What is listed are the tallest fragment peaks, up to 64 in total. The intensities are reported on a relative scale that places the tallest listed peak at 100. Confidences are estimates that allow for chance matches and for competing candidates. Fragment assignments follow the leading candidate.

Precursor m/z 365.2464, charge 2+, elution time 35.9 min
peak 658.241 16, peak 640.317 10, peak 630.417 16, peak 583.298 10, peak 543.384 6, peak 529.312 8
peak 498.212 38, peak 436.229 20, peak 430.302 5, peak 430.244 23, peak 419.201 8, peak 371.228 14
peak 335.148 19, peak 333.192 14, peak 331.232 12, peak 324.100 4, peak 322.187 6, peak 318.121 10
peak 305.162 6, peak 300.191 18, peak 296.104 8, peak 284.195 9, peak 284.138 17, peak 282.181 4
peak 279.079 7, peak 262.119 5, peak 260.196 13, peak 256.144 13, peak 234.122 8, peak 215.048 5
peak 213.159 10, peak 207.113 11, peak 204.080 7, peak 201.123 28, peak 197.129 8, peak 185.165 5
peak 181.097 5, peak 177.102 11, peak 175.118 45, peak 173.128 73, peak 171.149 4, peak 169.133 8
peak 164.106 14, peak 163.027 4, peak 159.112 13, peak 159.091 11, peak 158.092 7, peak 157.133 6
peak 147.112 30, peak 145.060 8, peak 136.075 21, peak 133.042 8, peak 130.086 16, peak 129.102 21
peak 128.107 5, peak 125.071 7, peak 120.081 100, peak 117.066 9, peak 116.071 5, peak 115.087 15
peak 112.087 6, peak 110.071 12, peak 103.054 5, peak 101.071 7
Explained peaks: {"147.112": "y1 +K", "260.196": "y2 +I", "331.232": "y3 +A", "430.302": "y4 +V", "543.384": "y5 +L", "630.417": "y6 +S", "300.191": "b3 +VSL", "129.102": "y1-H2O", "130.086": "y1-NH3", "282.181": "b3-H2O", "159.112": "a2"}
Top hit: VSLVAIK
Est. probability: 99%
Alternatives: nothing close
Chemical formula: C34H64N8O9 | Mass error: -1.9 ppm | Explained intensity: 17% | Bond coverage: 6 of 6 | Precursor neutral mass: 728.478 Da | Peptide ends: one end was not made by the enzyme

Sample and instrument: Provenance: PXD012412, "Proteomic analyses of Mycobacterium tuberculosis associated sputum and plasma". The study's record names Mycobacterium tuberculosis and Homo sapiens. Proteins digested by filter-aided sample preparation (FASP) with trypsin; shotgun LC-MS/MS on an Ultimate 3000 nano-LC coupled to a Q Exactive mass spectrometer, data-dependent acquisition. Experimental condition: extract: FASP tryptic digest. Digestion: trypsin. Spectra from Q Exactive, fragmentation method HCD.